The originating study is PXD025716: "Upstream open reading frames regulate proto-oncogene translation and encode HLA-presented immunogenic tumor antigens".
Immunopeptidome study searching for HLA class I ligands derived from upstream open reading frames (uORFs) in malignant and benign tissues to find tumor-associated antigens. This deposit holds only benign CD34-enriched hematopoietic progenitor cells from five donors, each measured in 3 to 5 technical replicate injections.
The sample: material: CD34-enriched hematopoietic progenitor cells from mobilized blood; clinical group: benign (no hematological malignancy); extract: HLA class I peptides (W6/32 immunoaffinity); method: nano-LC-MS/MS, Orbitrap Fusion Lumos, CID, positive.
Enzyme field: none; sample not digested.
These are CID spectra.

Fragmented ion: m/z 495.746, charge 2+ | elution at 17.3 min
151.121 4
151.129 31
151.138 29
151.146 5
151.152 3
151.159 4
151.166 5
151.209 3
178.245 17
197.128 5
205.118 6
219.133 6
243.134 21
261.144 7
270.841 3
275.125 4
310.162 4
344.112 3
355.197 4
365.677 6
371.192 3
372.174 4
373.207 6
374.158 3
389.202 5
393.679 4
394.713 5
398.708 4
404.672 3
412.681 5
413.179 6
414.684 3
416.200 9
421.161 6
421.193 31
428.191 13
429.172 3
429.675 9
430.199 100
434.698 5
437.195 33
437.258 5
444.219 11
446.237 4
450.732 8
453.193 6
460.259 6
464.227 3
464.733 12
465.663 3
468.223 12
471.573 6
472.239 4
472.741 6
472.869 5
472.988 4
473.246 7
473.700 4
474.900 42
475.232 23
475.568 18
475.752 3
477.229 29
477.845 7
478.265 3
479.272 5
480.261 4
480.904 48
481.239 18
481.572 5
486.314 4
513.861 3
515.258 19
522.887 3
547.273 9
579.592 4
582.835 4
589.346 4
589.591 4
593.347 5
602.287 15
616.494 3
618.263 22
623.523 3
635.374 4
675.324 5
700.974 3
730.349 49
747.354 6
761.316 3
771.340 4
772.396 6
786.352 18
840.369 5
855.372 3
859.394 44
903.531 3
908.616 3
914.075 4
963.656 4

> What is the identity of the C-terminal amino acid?
It is leucine or isoleucine (L/I).

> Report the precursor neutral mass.
989.477 Da [(m/z − 1.00728) × 2].

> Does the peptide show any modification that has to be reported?
No, none to report.

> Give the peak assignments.
b8++ = 430.199, b7 = 730.349, b8 = 859.394, b8-H2O++ = 421.193, y2-H2O = 243.134, b5 = 515.258, b6 = 602.287, b4 = 444.219, y5 = 547.273, y2 = 261.144, y7 = 747.354, b7++ = 365.677, y3 = 389.202, y3-NH3 = 372.174, y3-H2O = 371.192

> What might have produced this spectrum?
{"SRAEASQEL": "almost certain, 98%"}

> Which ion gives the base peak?
m/z 430.199, ion b8++, the first 8 residues (SRAEASQE), charge 2+.

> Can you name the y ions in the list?
y2, y3, y5 and y7.

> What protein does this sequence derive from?
Ubiquitin-like modifier-activating enzyme 7 (UBA7, P41226), residues 86 to 94.